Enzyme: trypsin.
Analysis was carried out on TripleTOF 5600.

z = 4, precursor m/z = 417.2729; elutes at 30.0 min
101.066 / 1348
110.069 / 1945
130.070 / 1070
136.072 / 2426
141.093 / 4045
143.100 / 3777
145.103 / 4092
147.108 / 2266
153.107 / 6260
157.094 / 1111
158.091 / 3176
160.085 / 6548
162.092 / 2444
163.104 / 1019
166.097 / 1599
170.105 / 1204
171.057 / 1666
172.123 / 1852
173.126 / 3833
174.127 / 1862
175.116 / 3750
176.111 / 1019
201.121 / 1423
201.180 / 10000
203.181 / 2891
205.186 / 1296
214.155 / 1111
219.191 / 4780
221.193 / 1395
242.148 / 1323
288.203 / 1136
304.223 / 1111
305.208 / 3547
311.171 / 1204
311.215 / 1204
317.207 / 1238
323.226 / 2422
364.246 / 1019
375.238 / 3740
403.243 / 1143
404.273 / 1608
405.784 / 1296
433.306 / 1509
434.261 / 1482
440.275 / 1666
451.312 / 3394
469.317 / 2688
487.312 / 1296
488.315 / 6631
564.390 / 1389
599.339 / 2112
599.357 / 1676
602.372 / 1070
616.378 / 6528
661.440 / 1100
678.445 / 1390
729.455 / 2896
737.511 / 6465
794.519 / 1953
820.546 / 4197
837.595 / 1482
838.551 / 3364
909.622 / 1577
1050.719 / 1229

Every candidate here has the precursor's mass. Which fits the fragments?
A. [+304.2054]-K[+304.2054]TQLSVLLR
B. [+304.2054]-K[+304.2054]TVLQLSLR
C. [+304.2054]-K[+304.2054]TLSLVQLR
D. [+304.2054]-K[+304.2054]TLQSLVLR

B, which is [+304.2054]-K[+304.2054]TVLQLSLR. Match counts for b and y ions: 4 for A, 10 for B, 4 for C and 4 for D.

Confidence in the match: 99%
Ion assignments: {"y1-NH3": 158.09, "y1": 175.12, "y2": 288.20, "y3": 375.24, "b3²⁺": 469.32, "y4": 488.32, "y5-NH3": 599.36, "y5": 616.38, "y6": 729.46, "b1": 737.51, "b2-H2O": 820.55, "b2": 838.55, "a3": 909.62, "b4": 1050.72}